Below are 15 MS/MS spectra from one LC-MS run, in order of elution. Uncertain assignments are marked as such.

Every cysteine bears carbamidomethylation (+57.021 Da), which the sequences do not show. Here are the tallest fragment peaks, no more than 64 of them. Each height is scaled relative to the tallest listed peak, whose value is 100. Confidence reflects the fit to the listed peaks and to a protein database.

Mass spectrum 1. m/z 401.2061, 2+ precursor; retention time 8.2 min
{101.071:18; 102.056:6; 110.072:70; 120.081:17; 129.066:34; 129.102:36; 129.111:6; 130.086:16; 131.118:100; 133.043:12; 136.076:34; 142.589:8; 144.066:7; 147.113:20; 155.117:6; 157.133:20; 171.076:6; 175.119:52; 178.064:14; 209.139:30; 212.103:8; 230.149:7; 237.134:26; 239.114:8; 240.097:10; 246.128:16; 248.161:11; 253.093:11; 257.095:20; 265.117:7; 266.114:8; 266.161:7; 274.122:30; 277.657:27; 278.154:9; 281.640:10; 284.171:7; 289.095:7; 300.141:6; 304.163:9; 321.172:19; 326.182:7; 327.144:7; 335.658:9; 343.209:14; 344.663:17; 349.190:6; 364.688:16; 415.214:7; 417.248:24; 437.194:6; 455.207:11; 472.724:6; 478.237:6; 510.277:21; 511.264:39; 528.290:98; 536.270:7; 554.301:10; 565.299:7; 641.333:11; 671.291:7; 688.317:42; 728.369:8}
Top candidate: LCQGPAR, probability 90%
Fragment assignments: imm(Q) (101.07), imm(C(cam)) (133.04), y1 (175.12), a2 (246.13), b2 (274.12), y3-NH3 (326.18), y3 (343.21), y6++ (344.66), y5-NH3 (511.26), y5 (528.29), y6-NH3 (671.29), y6 (688.32)
Likely interfering peptide: EQDTSSHLER, charge 3, m/z 401.19; its peaks: y2 (304.16), y3 (417.25), y4 (554.30), y5 (641.33), y6 (728.37)

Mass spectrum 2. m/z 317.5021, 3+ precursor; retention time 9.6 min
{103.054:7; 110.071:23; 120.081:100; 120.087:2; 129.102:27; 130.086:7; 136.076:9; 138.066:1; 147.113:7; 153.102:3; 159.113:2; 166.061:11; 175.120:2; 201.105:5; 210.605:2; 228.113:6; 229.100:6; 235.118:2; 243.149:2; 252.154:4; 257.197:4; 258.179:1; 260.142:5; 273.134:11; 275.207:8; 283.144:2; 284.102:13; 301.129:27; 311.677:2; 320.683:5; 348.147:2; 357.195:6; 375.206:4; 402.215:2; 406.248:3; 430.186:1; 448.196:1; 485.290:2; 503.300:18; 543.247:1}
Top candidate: FYHPMKK, probability 99%
Fragment assignments: imm(H) (110.07), imm(F) (120.08), y1-H2O (129.10), y1-NH3 (130.09), imm(Y) (136.08), y1 (147.11), internal PM-CO (201.11), internal PM (229.10), internal HP (235.12), y4++ (252.15), y2-H2O (257.20), y2-NH3 (258.18), internal MK (260.14), internal YH-CO (273.13), y2 (275.21), a2 (283.14), internal YH (301.13), y5++ (320.68), internal PMK (357.20), y6++ (402.22), y3 (406.25), b3-H2O (430.19), b3 (448.20), y4-H2O (485.29), y4 (503.30)

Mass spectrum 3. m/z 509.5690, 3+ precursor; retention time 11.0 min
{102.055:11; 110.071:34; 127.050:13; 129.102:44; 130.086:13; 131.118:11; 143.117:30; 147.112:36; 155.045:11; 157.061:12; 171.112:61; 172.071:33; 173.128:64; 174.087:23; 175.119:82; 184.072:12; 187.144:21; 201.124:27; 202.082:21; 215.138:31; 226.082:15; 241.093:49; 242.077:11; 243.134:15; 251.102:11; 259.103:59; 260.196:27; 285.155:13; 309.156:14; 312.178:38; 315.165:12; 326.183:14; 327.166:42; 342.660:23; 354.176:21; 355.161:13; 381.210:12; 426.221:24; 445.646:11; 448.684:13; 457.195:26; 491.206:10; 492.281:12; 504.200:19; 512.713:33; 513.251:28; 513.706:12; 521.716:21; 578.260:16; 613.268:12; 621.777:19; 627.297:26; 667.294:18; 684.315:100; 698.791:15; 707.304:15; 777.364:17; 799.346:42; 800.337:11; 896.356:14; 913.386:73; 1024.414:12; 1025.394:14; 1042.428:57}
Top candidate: IGNSLENDGNSNHR, probability 99%
Fragment assignments: imm(E) (102.06), imm(H) (110.07), a2 (143.12), b2 (171.11), internal GN (172.07), internal SL-CO (173.13), internal NS-CO (174.09), y1 (175.12), internal NS-H2O (184.07), internal SL (201.12), internal NS (202.08), internal LE-CO (215.14), internal GNS-H2O (241.09), internal LE (243.13), internal GNS (259.10), b3 (285.16), y2 (312.18), internal NSL (315.17), y6++ (342.66), b4-H2O (354.18), b4-NH3 (355.16), y3 (426.22), y8-NH3++ (448.68), y8++ (457.20), y9-H2O++ (512.71), y4 (513.25), y9++ (521.72), y10++ (578.26), y11-NH3++ (613.27), y11++ (621.78), y5 (627.30), y6-NH3 (667.29), y6 (684.32), y13-NH3++ (698.79), y13++ (707.30), y7 (799.35), y8-NH3 (896.36), y8 (913.39), y9-H2O (1024.41), y9-NH3 (1025.39), y9 (1042.43)

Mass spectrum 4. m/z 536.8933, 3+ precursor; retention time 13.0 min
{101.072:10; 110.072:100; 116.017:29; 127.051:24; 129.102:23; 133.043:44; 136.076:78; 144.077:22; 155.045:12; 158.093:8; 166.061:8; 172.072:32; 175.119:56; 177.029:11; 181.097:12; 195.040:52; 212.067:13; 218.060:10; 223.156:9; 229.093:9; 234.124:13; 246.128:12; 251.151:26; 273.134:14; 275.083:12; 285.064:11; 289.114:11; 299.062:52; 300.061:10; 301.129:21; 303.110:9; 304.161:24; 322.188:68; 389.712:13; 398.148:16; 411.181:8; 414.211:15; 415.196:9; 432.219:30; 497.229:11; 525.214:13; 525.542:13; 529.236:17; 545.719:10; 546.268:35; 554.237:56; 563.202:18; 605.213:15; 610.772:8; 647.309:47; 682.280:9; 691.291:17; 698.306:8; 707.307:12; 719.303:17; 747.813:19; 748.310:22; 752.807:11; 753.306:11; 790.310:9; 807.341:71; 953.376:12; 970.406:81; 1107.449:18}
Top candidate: NGGCLHYCTNQER, probability 99%
Fragment assignments: imm(Q) (101.07), imm(H) (110.07), imm(C(cam)) (133.04), imm(Y) (136.08), a2 (144.08), b2-NH3 (155.05), y1-NH3 (158.09), b2 (172.07), y1 (175.12), b3-NH3 (212.07), internal GC (218.06), internal LH-CO (223.16), b3 (229.09), internal LH (251.15), internal HY-CO (273.13), internal GGC (275.08), internal HY (301.13), y2 (304.16), internal CLH (411.18), y3-H2O (414.21), y3-NH3 (415.20), y3 (432.22), y4-NH3 (529.24), y8-NH3++ (545.72), y4 (546.27), y8++ (554.24), y9++ (610.77), y5 (647.31), y10-NH3++ (682.28), y11++ (719.30), y12++ (747.81), y12++ iso1 (748.31), y6-NH3 (790.31), y6 (807.34), y7-NH3 (953.38), y7 (970.41)

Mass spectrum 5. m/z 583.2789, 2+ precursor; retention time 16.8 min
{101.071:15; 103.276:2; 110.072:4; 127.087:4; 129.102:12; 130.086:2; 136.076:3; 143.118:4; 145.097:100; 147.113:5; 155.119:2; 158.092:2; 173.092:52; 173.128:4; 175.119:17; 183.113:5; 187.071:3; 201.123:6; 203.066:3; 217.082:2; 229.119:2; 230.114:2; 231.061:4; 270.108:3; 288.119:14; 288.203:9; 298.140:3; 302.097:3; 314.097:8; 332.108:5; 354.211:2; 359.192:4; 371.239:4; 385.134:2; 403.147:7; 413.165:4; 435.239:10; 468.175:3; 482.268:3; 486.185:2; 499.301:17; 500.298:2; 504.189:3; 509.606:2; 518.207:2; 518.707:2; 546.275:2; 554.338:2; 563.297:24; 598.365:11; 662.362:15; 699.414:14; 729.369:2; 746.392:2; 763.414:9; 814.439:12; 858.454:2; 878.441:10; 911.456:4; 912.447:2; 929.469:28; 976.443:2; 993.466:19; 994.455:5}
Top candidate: TADDTVQM(+15.99)IR, probability 99%
Fragment assignments: imm(Q) (101.07), a2 (145.10), y1-NH3 (158.09), b2 (173.09), internal TV-CO (173.13), y1 (175.12), internal TV-H2O (183.11), internal AD (187.07), internal TV (201.12), internal DD-CO (203.07), internal DT (217.08), internal DD (231.06), b3-H2O (270.11), b3 (288.12), y2 (288.20), internal ADD (302.10), internal DDT-H2O (314.10), internal DDT (332.11), y3-CH4SO (371.24), b4-H2O (385.13), b4 (403.15), y3 (435.24), b5-H2O (486.19), y4-CH4SO (499.30), b5 (504.19), y4-NH3 (546.28), y4 (563.30), y5-CH4SO (598.37), y5 (662.36), y6-CH4SO (699.41), y6-NH3 (746.39), y6 (763.41), y7-CH4SO (814.44), y7 (878.44), y8-CH4SO (929.47), y8-NH3 (976.44), y8 (993.47)

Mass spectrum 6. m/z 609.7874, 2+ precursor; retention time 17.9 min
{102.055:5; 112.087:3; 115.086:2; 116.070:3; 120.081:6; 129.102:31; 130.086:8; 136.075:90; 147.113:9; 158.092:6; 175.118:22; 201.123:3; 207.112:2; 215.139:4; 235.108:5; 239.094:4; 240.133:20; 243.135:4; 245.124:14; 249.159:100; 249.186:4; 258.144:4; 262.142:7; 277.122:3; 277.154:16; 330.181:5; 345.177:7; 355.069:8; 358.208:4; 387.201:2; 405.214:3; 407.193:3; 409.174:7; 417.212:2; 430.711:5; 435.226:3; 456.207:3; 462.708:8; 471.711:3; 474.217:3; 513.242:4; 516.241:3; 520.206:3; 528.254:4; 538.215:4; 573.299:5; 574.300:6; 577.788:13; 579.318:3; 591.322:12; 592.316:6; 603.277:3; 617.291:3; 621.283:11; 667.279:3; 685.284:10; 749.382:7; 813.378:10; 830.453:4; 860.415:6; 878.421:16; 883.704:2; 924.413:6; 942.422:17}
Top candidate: YIEKFEM(+15.99)DK, probability 99%
Fragment assignments: imm(E) (102.06), imm(F) (120.08), y1-H2O (129.10), y1-NH3 (130.09), imm(Y) (136.08), y1 (147.11), internal IE-CO (215.14), internal EK-H2O (240.13), internal IE (243.14), a2 (249.16), internal EK (258.14), y2 (262.14), b2 (277.15), y3-CH4SO (345.18), internal EKF-H2O (387.20), internal EKF (405.21), y6++ (407.19), y3 (409.17), y7-H2O++ (462.71), y7++ (471.71), y4-CH4SO (474.22), y4-H2O (520.21), y8++ (528.25), y4 (538.22), parent-CH4SO++ (577.79), y5-CH4SO (621.28), y5-H2O (667.28), y5 (685.28), y6-CH4SO (749.38), y6 (813.38), y7-CH4SO (878.42), y7-H2O (924.41), y7 (942.42)

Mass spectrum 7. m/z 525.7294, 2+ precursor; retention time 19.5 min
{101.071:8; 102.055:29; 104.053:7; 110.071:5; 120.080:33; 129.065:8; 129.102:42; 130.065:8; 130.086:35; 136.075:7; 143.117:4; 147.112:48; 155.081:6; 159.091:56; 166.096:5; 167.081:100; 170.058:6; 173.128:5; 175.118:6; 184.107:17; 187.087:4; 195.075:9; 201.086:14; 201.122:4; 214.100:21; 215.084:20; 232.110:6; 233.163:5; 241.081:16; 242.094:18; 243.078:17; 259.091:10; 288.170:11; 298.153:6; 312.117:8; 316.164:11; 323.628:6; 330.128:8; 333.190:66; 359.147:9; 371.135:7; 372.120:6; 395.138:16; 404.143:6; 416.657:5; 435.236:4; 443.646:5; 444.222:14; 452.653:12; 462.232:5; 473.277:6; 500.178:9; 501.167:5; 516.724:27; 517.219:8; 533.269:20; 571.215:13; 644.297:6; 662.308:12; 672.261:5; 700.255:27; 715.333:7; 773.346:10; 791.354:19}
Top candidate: QMEEAEWK, probability 99%
Fragment assignments: a1 (101.07), imm(E) (102.06), imm(M) (104.05), y1-H2O (129.10), y1-NH3 (130.09), y1 (147.11), imm(W) (159.09), internal EA (201.09), a2 (232.11), internal EE-H2O (241.08), b2-H2O (242.09), b2-NH3 (243.08), internal EE (259.09), internal EEA-H2O (312.12), y2-NH3 (316.16), internal EEA (330.13), y2 (333.19), b3-H2O (371.14), b3-NH3 (372.12), y3-H2O (444.22), y3 (462.23), b4-H2O (500.18), b4-NH3 (501.17), parent-H2O++ (516.72), parent-NH3++ (517.22), y4 (533.27), b5-H2O (571.22), y5-H2O (644.30), y5 (662.31), b6-H2O (700.26), y6-H2O (773.35), y6 (791.35)

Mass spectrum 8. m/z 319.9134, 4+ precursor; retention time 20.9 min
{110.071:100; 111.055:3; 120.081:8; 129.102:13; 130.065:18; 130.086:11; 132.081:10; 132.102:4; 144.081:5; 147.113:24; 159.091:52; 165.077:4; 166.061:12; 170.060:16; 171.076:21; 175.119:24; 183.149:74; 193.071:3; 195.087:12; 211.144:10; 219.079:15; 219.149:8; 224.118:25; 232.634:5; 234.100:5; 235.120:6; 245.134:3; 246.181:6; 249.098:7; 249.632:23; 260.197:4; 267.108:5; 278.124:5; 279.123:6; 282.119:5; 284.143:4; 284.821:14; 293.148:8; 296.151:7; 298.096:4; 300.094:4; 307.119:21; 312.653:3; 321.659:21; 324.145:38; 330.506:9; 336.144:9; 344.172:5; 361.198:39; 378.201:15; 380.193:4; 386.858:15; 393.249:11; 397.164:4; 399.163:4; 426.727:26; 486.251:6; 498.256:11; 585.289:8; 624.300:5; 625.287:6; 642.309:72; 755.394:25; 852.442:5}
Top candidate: LEPASSGLMDTR, probability 50% or something else, probability 50%
Fragment assignments: y1 (175.12), b5 (498.26), b6 (585.29), b7-H2O (624.30), b7 (642.31), b8 (755.39)

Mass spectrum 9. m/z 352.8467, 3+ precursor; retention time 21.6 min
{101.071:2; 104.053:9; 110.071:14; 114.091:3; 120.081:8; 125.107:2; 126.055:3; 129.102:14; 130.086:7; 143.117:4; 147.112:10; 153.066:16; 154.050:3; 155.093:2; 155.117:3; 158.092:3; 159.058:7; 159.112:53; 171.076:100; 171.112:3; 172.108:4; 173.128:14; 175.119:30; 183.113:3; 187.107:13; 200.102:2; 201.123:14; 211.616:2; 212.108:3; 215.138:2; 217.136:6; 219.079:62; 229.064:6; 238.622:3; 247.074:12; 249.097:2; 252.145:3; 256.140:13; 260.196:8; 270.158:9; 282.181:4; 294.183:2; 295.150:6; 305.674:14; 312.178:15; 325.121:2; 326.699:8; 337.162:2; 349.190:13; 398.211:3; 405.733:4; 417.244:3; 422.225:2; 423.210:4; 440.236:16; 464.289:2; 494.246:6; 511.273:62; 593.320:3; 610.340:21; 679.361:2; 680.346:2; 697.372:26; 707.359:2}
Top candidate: DMLSVAQHR, probability 99%
Fragment assignments: imm(Q) (101.07), imm(M) (104.05), imm(H) (110.07), internal VA-CO (143.12), y1-NH3 (158.09), internal SV-CO (159.11), internal VA (171.11), internal AQ-CO (172.11), internal LS-CO (173.13), y1 (175.12), internal LS-H2O (183.11), internal SV (187.11), internal AQ (200.10), internal LS (201.12), y3-NH3++ (212.11), a2 (219.08), b2-H2O (229.06), b2 (247.07), y4++ (256.14), y2-NH3 (295.15), y5++ (305.67), y2 (312.18), internal AQH (337.16), y6++ (349.19), y7++ (405.73), y3-H2O (422.23), y3-NH3 (423.21), y3 (440.24), y4-NH3 (494.25), y4 (511.27), y5-NH3 (593.32), y5 (610.34), y6-H2O (679.36), y6-NH3 (680.35), y6 (697.37)

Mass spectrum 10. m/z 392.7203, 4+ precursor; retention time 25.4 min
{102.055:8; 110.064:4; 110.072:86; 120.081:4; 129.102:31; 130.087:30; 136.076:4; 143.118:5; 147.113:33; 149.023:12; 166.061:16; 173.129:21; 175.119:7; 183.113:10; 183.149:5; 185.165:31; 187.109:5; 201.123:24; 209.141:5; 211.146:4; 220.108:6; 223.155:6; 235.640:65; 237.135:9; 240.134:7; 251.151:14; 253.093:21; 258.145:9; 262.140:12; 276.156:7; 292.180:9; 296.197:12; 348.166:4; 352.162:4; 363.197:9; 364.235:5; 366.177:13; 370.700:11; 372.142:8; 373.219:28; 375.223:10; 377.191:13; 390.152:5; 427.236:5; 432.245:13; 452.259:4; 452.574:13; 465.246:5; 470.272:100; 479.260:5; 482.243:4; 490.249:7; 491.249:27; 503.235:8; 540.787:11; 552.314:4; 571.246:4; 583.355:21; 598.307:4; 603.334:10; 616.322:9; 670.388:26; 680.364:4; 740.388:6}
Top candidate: LVHDHLLHLDVEK, probability 99%
Fragment assignments: imm(E) (102.06), imm(H) (110.07), y1-H2O (129.10), y1-NH3 (130.09), y1 (147.11), a2 (185.17), y2-H2O (258.15), y2 (276.16), internal VHD (352.16), internal HLL (364.24), internal DHL (366.18), y6++ (370.70), y3 (375.22), internal HDH (390.15), y7++ (427.24), y11+++ (452.57), b4 (465.25), internal DHLL (479.26), y4 (490.25), internal HDHL (503.24), y9++ (552.31), y5 (603.33), y6 (740.39)
Likely interfering peptide: LSLPPTR, charge 2, m/z 392.24; its peaks: y1 (175.12), b2 (201.12), y3 (373.22), y4 (470.27), y5 (583.36), y6 (670.39)

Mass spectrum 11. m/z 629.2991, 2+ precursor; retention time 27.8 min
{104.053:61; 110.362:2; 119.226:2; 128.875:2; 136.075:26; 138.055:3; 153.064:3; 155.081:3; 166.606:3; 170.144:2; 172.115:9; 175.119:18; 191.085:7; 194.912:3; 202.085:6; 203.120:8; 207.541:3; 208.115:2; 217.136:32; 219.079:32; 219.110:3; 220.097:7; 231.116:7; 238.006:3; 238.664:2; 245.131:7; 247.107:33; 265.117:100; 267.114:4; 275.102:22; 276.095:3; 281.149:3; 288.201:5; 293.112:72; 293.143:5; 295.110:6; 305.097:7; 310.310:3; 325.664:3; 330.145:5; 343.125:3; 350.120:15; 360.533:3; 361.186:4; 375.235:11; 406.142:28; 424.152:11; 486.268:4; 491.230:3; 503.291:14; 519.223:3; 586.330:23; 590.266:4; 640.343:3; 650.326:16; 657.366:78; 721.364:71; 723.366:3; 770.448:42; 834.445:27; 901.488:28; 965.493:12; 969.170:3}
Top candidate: EYMIAM(+15.99)QSLR, probability 99%
Fragment assignments: imm(M) (104.05), imm(Y) (136.08), y1 (175.12), internal AM(+15.99)-CO (191.09), internal MI-CO (217.14), internal AM(+15.99) (219.08), internal MI (245.13), a2 (265.12), internal YM-CO (267.11), b2-H2O (275.10), y2 (288.20), b2 (293.11), internal YM (295.11), y5++ (325.66), y6++ (361.19), y3 (375.24), b3-H2O (406.14), b3 (424.15), y4-NH3 (486.27), y4 (503.29), b4-H2O (519.22), y5-CH4SO (586.33), b5-H2O (590.27), y5 (650.33), y6-CH4SO (657.37), y6 (721.36), y7-CH4SO (770.45), y7 (834.45), y8-CH4SO (901.49), y8 (965.49)

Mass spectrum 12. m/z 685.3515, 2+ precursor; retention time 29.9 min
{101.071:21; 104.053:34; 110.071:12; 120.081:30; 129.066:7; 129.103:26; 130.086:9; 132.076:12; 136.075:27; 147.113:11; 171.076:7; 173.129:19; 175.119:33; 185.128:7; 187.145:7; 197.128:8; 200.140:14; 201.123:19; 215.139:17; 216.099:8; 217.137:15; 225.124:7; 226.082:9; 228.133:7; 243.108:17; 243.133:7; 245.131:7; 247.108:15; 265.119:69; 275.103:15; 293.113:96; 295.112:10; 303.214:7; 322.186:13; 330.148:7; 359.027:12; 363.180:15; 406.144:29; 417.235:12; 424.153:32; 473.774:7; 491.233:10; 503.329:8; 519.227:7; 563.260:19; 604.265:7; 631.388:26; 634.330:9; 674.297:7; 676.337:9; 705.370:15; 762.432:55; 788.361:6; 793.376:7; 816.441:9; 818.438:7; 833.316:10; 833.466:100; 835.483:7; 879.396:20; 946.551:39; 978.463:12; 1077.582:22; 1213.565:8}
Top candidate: EYMIAMQSLRK, probability 99%
Fragment assignments: imm(Q) (101.07), imm(M) (104.05), y1-H2O (129.10), y1-NH3 (130.09), imm(Y) (136.08), y1 (147.11), internal SL-CO (173.13), internal IA (185.13), internal SL (201.12), internal QS (216.10), internal MI-CO (217.14), internal MI (245.13), a2 (265.12), b2-H2O (275.10), b2 (293.11), internal YM (295.11), y2 (303.21), b3-H2O (406.14), y7++ (417.24), b3 (424.15), y8++ (473.77), y4 (503.33), b4-H2O (519.23), y5 (631.39), y6 (762.43), y7-NH3 (816.44), y7 (833.47), y8 (946.55), y9 (1077.58)

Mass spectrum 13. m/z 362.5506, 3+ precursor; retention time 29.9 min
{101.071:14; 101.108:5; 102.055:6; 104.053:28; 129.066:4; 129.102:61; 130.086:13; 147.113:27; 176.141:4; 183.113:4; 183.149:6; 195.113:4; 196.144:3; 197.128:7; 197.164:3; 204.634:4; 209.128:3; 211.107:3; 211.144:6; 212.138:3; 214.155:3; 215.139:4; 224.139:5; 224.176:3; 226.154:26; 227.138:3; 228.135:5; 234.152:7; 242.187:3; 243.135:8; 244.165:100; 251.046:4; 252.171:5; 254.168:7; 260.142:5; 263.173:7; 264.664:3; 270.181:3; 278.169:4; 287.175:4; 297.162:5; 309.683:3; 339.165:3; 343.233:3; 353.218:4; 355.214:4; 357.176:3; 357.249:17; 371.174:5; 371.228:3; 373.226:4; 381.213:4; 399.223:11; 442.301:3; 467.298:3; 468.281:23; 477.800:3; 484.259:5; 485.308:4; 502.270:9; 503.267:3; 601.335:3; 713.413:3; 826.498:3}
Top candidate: MKLEVQLPK, probability 99%
Fragment assignments: imm(Q) (101.07), imm(K) (101.11), imm(E) (102.06), imm(M) (104.05), y1-H2O (129.10), y1-NH3 (130.09), y1 (147.11), internal LP-CO (183.15), internal LP (211.14), internal LE-CO (215.14), y2-H2O (226.15), y2-NH3 (227.14), internal VQ (228.14), internal KL (242.19), internal LE (243.14), y2 (244.17), b2 (260.14), internal EVQ-H2O (339.17), internal KLE-H2O (353.22), b3-H2O (355.21), internal EVQ (357.18), y3 (357.25), internal KLE (371.23), b3 (373.23), y4-H2O (467.30), y4-NH3 (468.28), y8++ (477.80), b4-H2O (484.26), y4 (485.31), b4 (502.27), b5 (601.34), y6 (713.41), y7 (826.50)

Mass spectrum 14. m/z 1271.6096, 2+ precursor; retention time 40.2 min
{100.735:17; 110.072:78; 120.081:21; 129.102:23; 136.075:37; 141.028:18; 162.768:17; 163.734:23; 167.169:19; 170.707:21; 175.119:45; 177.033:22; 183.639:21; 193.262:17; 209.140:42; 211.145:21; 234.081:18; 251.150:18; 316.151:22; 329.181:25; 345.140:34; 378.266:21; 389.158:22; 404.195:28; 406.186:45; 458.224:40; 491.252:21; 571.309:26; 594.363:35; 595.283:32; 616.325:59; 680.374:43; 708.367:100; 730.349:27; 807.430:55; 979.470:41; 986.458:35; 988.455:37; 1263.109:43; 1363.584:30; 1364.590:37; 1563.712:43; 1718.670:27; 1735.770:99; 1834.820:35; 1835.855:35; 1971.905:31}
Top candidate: ISGAEIHVGDSLFNNGNSNPLCAR, probability 90%
Fragment assignments: imm(H) (110.07), imm(F) (120.08), y1 (175.12), internal PL (211.15), internal IH (251.15), internal DSL (316.15), b4 (329.18), internal SGAE (345.14), y3-NH3 (389.16), y3 (406.19), b5 (458.22), b6 (571.31), y5 (616.33), a7 (680.37), b7 (708.37), y13-NH3++ (730.35), b8 (807.43), b10 (979.47), y18++ (986.46), y9 (988.46), parent-NH3++ (1263.11), y14 (1563.71), y16 (1735.77), y17 (1834.82), y18 (1971.91)

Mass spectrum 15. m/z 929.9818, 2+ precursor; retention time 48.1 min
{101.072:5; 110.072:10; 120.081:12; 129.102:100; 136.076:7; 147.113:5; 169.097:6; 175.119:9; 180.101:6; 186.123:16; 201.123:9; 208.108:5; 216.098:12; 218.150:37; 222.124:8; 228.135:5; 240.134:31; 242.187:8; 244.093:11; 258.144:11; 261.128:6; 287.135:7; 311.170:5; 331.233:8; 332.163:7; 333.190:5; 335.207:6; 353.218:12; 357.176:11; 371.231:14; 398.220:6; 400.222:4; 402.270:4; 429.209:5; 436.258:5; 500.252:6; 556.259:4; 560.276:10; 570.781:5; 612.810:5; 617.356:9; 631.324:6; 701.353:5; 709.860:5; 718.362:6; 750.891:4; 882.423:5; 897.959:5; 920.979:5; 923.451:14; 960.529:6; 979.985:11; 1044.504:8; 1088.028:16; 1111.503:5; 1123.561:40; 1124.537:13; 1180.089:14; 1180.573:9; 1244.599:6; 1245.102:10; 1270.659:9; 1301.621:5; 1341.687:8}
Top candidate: EKLM(+15.99)AFYETISQAIKA, probability 99%
Fragment assignments: imm(Q) (101.07), imm(F) (120.08), imm(Y) (136.08), y2-NH3 (201.12), y2 (218.15), b2-H2O (240.13), b2 (258.14), internal SQA (287.14), y3 (331.23), internal LM(+15.99)A (332.16), b3-H2O (353.22), b3 (371.23), y4 (402.27), b4-H2O (500.25), b9-H2O++ (556.26), b10-H2O++ (612.81), y6 (617.36), b6-H2O (718.36), b7-NH3 (882.42), parent-H2O++ (920.98), y9 (960.53), b9-H2O (1111.50), y11 (1270.66), y12 (1341.69)

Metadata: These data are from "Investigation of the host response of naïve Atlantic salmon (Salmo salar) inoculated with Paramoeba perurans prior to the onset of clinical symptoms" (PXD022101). The biological source of the sample is Salmo salar. Serum diluted in Tris/SDS buffer, reduced with DTT, FASP clean-up, iodoacetamide alkylation, trypsin digestion, C18 StageTip desalting; 60 min C18 nanoLC gradient, Q Exactive data-dependent top-12 HCD, label-free. The sample: material: blood serum. Peptides were produced with trypsin as the protease. MS2 spectra: HCD, acquired on Q Exactive.